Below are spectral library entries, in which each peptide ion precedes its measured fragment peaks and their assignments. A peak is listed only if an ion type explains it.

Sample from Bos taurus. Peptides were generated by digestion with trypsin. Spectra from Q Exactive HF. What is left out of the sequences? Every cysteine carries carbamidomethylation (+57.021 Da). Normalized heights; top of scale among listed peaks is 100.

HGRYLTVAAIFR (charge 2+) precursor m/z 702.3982
110.072;5 (imm H)
120.081;2 (imm F)
136.076;2 (imm Y)
157.133;2 (internal-AI-CO)
158.092;2 (y1-NH3)
175.119;10 (y1)
185.128;3 (internal-AI)
195.087;2 (b2)
334.160;2 (b3-NH3)
351.190;4 (b3)
449.748;18 (b8^2+)
485.266;28 (b9^2+)
497.224;3 (b4-NH3)
577.342;4 (y5)
605.360;5 (y10^2+)
610.308;4 (b5-NH3)
625.352;5 (y11-NH3^2+)
633.869;12 (y11^2+)
693.886;99 (prec-NH3^2+)
777.458;20 (y7)
890.546;18 (y8)
969.524;47 (b9)
1053.609;87 (y9)
1082.605;37 (b10)
1201.686;32 (a11)
1229.672;32 (b11)
1249.704;100 (y11-NH3)
How sure: 0.99